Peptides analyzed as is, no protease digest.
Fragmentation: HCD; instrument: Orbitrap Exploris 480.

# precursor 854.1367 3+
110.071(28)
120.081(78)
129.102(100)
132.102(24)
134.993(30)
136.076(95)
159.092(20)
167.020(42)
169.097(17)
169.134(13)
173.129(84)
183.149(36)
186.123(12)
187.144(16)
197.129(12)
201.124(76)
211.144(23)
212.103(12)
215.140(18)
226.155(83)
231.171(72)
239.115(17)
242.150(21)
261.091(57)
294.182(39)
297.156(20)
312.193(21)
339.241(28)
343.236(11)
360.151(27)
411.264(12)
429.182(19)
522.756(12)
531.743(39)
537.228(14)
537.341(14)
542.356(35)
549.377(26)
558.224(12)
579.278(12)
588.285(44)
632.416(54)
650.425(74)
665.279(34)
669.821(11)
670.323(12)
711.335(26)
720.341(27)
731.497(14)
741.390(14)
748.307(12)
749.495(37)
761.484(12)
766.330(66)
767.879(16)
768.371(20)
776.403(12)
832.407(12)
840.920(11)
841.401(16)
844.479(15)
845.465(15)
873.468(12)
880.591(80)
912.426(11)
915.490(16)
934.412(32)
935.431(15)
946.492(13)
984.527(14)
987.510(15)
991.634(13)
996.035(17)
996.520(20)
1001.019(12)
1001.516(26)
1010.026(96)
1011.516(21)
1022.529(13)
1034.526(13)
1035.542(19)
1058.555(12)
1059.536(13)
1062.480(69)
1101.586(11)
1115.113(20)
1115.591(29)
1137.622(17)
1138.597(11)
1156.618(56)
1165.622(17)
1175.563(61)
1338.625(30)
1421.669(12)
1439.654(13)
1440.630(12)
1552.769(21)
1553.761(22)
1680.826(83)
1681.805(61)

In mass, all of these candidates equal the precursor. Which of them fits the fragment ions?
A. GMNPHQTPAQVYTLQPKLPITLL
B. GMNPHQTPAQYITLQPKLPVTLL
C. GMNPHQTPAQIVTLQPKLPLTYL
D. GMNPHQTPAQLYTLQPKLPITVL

(D)
The number of matched b and y ions is 8 for A, 18 for B, 9 for C and 22 for D.

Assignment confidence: very high, 99%
What each peak is:
110.071  immonium H
132.102  y1
136.076  immonium Y
169.097  internal-PA
173.129  internal-TV-CO
183.149  internal-LP-CO
187.144  internal-TL-CO
197.129  internal-TL-H2O
201.124  internal-TV
211.144  internal-LP
212.103  internal-NP
215.140  internal-TL
226.155  internal-PK
231.171  y2
242.150  internal-QL
294.182  internal-PIT-H2O
297.156  internal-PAQ
312.193  internal-PIT
339.241  internal-PKL
411.264  internal-PITV
531.743  b10++
537.228  b5
542.356  y5
549.377  internal-PKLPI
579.278  b11-H2O++
588.285  b11++
650.425  internal-PKLPIT
665.279  b6
669.821  b12++
670.323  b12++ isotope
711.335  b13-H2O++
720.341  b13++
766.330  b7
767.879  b14-H2O++
768.371  b14-NH3++
832.407  b15-NH3++
840.920  b15++
880.591  y8
934.412  b9
991.634  y9-NH3
1001.019  b18-H2O++
1001.516  b18-NH3++
1010.026  b18++
1058.555  b19++
1062.480  b10
1115.113  b20++
1156.618  b21-H2O++
1165.622  b21++
1175.563  b11
1338.625  b12
1421.669  b13-H2O
1552.769  b14
1553.761  b14 isotope
1680.826  b15